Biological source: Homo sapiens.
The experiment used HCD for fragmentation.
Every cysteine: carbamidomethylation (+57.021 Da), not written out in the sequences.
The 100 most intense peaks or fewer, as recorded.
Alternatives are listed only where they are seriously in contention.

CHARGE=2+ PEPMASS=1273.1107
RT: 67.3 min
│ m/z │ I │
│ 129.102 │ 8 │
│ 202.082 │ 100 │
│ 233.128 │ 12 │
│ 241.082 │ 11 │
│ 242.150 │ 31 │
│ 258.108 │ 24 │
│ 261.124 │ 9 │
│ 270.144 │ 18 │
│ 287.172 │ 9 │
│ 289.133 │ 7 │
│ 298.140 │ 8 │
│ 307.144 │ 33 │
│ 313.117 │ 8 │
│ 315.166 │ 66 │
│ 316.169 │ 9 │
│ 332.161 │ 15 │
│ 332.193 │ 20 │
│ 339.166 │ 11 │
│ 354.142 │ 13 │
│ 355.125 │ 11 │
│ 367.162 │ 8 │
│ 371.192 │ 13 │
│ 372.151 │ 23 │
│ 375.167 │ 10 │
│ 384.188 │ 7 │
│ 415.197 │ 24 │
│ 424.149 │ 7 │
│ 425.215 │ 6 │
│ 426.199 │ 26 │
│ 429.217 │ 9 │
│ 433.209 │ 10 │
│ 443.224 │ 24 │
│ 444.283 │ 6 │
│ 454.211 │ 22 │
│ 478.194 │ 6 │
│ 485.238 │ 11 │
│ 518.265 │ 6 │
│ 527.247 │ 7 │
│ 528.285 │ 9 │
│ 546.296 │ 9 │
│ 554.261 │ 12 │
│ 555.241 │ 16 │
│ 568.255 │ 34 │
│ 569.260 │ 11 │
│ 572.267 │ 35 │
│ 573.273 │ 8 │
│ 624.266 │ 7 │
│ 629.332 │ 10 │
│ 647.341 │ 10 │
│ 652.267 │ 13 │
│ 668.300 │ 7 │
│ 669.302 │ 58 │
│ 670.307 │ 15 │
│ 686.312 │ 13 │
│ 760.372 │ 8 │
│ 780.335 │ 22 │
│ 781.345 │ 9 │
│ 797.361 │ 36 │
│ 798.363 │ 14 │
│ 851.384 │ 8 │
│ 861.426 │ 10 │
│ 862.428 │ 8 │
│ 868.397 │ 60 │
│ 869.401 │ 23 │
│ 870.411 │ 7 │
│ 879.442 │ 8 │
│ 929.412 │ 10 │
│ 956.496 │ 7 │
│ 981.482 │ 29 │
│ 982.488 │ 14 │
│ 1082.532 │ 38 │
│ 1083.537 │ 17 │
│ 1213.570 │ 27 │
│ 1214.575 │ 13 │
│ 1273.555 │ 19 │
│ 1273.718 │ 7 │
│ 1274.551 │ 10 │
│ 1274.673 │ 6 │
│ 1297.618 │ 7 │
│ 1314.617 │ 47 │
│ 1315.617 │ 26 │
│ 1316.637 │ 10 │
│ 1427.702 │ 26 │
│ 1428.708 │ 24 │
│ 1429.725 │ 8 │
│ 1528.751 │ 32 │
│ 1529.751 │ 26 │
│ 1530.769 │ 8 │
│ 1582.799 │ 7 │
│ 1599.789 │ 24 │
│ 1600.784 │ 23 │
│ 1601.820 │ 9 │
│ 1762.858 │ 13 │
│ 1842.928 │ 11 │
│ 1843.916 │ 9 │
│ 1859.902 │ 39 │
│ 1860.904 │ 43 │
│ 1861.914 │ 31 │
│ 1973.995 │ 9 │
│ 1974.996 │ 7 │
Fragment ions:
mz,ion
129.102,y1-H2O
202.082,b2
233.128,internal-PY-CO
242.150,internal-LQ
258.108,internal-QE
261.124,internal-PY
287.172,a3
289.133,y2-H2O
298.140,b3-NH3
307.144,y2
315.166,b3
316.169,b3 iso1
332.161,internal-PYA
354.142,internal-QEN-H2O
371.192,internal-LQE
372.151,internal-QEN
375.167,internal-NPY
415.197,internal-AQTN
425.215,b4-H2O
426.199,b4-NH3
433.209,internal-PYAT
443.224,b4
454.211,y3
485.238,internal-NLQE
546.296,internal-PYATL
554.261,b5-H2O
555.241,b5-NH3
568.255,y4
569.260,y4 iso1
572.267,b5
573.273,b5 iso1
647.341,internal-PYATLT
668.300,b6-H2O
669.302,y5
670.307,y5 iso1
686.312,b6
780.335,y6-NH3
781.345,y6-NH3 iso1
797.361,y6
798.363,y6 iso1
868.397,y7
869.401,y7 iso1
870.411,y7 iso2
981.482,y8
982.488,y8 iso1
1082.532,y9
1083.537,y9 iso1
1213.570,y10
1214.575,y10 iso1
1314.617,y11
1315.617,y11 iso1
1427.702,y12
1428.708,y12 iso1
1528.751,y13
1529.751,y13 iso1
1599.789,y14
1600.784,y14 iso1
1762.858,y15
1859.902,y16
1860.904,y16 iso1
1861.914,y16 iso2
Candidate peptides:
- SNLQENPYATLTMTLAQTNFCK	firm
Elemental formula: C109H173N29O37S2; Calculated mass: 2544.1989 Da; Precursor mass error: +3.1 ppm; Explained intensity: 80%; From protein: Protein CREG1 (CREG1, O75629); Residues: 115-136; Precursor neutral mass: 2544.207 Da; Residues whose order the peaks leave open: S1-N2, C21-K22